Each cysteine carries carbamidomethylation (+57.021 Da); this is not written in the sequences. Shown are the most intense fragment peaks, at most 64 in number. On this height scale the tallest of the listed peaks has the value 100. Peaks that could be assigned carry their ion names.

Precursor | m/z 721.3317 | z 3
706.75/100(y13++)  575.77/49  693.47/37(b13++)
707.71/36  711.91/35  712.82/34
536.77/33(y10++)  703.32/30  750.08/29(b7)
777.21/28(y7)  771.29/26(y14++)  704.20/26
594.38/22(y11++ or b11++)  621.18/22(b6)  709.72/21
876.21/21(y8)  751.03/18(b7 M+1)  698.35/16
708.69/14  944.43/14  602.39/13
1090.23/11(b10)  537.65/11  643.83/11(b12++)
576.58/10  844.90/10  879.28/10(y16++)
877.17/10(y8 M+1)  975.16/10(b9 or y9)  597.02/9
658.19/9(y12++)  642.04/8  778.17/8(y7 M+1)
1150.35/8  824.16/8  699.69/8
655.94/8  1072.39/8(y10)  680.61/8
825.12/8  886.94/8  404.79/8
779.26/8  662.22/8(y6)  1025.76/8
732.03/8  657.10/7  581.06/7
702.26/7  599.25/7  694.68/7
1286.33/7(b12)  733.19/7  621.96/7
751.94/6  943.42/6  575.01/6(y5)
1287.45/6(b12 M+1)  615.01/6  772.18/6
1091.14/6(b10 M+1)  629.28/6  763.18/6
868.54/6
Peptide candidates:
1. ADAFSEEPQDPVVDSPTETK, 0.99
PTMs: none | Monoisotopic mass: 2160.9699 Da | Precursor error: +1.6 ppm | Intensity explained: 46% | Backbone bonds with an ion: 9 of 19 | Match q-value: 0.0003 | Source protein: Sugar phosphate transporter domain-containing protein (KP509_04G067800, A0A8T2V1D0) | Position in protein: 100-119 | Protein's organism: Ceratopteris richardii

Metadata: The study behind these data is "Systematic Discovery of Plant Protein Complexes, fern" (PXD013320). Sample species: Ceratopteris richardii. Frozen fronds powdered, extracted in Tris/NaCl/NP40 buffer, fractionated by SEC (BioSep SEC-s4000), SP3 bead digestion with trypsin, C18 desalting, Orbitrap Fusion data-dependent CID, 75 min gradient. The sample: run type: fraction series; material: frond extract; extract: native extract, size exclusion chromatography. Peptides were produced with trypsin as the protease. Which instrument? Orbitrap Fusion. Fragment masses are of low resolution, good to about 0.5 m/z.